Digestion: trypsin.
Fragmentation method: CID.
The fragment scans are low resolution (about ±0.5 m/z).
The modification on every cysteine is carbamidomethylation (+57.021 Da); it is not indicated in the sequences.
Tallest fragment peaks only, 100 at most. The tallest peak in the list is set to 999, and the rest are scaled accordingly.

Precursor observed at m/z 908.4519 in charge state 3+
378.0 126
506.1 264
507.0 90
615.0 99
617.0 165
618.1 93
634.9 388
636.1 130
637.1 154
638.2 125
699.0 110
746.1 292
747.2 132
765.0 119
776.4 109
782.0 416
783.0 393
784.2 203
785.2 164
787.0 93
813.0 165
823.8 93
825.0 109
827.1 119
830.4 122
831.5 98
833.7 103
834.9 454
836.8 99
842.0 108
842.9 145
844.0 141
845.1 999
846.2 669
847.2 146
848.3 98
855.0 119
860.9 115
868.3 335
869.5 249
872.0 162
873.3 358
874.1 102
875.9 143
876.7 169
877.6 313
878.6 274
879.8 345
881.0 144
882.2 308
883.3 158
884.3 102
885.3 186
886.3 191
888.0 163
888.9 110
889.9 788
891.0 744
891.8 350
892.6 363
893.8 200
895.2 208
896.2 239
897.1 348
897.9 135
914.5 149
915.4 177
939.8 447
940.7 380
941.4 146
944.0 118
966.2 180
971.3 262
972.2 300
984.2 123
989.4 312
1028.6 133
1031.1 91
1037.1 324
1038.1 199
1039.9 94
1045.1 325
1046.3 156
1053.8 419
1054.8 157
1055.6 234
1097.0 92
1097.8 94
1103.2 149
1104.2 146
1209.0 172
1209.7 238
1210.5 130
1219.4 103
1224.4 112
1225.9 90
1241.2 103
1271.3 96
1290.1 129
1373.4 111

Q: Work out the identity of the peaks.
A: y3 at 378.0; y4 at 506.1; y5 at 634.9; y6 at 782.0; y7 at 895.2; y8 at 966.2; y9 at 1037.1; y17^2 at 939.8; y18^2 at 989.4; y19^2 at 1053.8; y20^2 at 1103.2; y22^2 at 1224.4; b6 at 746.1; b7 at 845.1; b16^2 at 879.8; b18^2 at 971.3; b19^2 at 1045.1; b22^2 at 1209.0; b7-18 at 827.1; b15-18^2 at 834.9; b5 or y5-18 at 617.0; y4 iso1 at 507.0; y5 iso1 at 636.1; b6 iso1 at 747.2; b7 iso1 at 846.2; y9 iso1 at 1038.1

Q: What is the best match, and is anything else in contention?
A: FQELVEVPWEGATTVAALFEQACK, 99%

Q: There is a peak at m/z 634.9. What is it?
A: The ion observed at m/z 634.9 is y5. It represents the last 5 residues (EQACK), charge 1+.